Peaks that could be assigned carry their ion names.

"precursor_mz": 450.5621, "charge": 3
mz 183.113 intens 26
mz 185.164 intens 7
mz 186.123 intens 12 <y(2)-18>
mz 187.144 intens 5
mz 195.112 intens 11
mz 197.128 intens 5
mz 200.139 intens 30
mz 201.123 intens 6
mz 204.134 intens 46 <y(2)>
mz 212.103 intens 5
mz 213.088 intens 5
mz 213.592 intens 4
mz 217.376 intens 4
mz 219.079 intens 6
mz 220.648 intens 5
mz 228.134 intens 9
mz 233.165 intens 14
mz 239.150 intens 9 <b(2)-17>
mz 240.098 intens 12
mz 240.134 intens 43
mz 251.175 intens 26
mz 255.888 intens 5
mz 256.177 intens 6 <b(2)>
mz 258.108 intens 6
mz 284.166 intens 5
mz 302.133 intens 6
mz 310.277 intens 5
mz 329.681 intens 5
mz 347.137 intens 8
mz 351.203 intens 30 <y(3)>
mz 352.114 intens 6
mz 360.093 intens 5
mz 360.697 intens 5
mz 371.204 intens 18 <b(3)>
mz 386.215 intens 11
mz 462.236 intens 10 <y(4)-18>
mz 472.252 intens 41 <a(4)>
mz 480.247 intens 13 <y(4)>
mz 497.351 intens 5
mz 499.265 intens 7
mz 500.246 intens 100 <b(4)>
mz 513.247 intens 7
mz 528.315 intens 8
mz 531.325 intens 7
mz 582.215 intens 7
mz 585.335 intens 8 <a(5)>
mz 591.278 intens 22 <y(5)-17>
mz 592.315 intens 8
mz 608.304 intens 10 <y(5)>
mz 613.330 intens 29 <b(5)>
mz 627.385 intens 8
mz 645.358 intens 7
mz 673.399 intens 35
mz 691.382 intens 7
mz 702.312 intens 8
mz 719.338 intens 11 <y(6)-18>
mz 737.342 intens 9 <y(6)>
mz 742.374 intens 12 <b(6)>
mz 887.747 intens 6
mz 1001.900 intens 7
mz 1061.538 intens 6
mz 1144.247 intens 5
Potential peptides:
1. VRDEIEQEFGK - confident
Chemical formula: C58H92N16O21 | Theoretical neutral mass: 1348.6623 Da | Explained intensity: 47% | Backbone bonds with an ion: 8 of 10 | Organism: Chlorobaculum tepidum | Observed mass: 1348.664 Da

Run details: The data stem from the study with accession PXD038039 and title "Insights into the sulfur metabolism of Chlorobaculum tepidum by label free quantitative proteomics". organism=Chlorobaculum tepidum TLS. Experimental condition: material: whole cell lysate; time: 40 hours post incubation. Proteins were digested with trypsin. Fragmented by HCD.